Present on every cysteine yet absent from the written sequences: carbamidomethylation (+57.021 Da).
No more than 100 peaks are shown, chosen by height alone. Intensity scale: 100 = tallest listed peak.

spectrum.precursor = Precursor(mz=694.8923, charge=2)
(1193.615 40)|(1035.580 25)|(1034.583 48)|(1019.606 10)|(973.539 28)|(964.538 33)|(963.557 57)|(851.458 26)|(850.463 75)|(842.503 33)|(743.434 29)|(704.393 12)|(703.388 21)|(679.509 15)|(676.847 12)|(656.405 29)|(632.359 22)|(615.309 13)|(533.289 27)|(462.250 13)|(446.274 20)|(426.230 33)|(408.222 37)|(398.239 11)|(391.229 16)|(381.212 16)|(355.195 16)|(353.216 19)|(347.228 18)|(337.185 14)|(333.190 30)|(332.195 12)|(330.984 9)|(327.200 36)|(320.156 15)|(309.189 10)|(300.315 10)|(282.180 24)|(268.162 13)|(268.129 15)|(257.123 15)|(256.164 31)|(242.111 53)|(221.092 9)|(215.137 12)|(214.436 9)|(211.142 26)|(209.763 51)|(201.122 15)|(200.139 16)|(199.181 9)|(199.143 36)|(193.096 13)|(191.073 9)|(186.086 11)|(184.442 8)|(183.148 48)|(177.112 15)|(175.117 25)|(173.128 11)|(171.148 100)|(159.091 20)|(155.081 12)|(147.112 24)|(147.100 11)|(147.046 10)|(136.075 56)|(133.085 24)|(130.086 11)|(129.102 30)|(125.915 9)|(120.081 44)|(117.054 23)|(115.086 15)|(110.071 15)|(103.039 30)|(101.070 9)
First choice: SGPLALFAVADTVK, high
Explained intensity: 37%
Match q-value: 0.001
Neutral mass: 1387.770 Da
Ions assigned:
y8: 850.463
y9: 963.557
b3: 242.111
y10: 1034.583
Imm-F: 120.081
b5-H2O: 408.222
a4: 327.200
b5: 426.230
y1-H2O: 129.102
y5: 533.289
y10 iso1: 1035.580
y1: 147.112
internal PLA: 282.180
y6: 632.359
y7: 703.388
y3: 347.228
b4: 355.195
b4-H2O: 337.185
y4: 462.250
internal GPL: 268.162
internal ALF: 332.195
y7 iso1: 704.393
y1-NH3: 130.086
a5: 398.239

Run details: Digestion was done with trypsin. Instrument = Q Exactive HF-X.